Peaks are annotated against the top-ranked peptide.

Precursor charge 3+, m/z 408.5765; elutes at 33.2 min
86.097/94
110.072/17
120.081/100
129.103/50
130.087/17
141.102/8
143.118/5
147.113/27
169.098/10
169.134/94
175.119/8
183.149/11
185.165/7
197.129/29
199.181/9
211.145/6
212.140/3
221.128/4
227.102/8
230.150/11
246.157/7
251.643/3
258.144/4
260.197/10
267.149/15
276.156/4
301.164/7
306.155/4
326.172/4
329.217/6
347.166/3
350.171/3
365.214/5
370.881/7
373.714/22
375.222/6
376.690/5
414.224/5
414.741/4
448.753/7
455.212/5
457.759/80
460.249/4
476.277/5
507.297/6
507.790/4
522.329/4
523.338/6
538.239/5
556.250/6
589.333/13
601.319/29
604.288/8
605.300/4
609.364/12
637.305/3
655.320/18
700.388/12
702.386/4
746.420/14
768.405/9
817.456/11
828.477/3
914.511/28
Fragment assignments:
* 147.113 = y(1)
* 260.197 = y(2)
* 522.329 = y(4)
* 609.364 = y(5)
* 746.420 = y(6)
* 373.714 = y(6)^2
* 817.456 = y(7)
* 914.511 = y(8)
* 457.759 = y(8)^2
* 507.297 = y(9)^2
* 370.881 = y(10)^3
* 211.145 = b(2)
* 129.103 = y(1)-H2O
* 130.087 = y(1)-NH3
* 448.753 = y(8)-H2O^2
* 183.149 = a(2)
* 306.155 = PAH internal
* 350.171 = SYV internal
* 556.250 = PAHSY internal
* 655.320 = PAHSYV internal
* 86.097 = immonium L/I
* 110.072 = immonium H
Interpretation: LPVPAHSYVLK [very high, 99%]
Modified residues: none; Elemental formula: C59H94N14O14; Mass error: +0.2 ppm; Explained intensity: 48%; Protein: Multifunctional fusion protein (glyQS, Q0RP65); Protein positions: 229-239; Protein's organism: Frankia alni; Stretches of unproven order: Y8-V9

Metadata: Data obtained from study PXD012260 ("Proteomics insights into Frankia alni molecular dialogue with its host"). In terms of species, the sample is from Frankia alni ACN14a. Experimental condition: strain: ACN14a. The digestion used trypsin. The instrument was Q Exactive.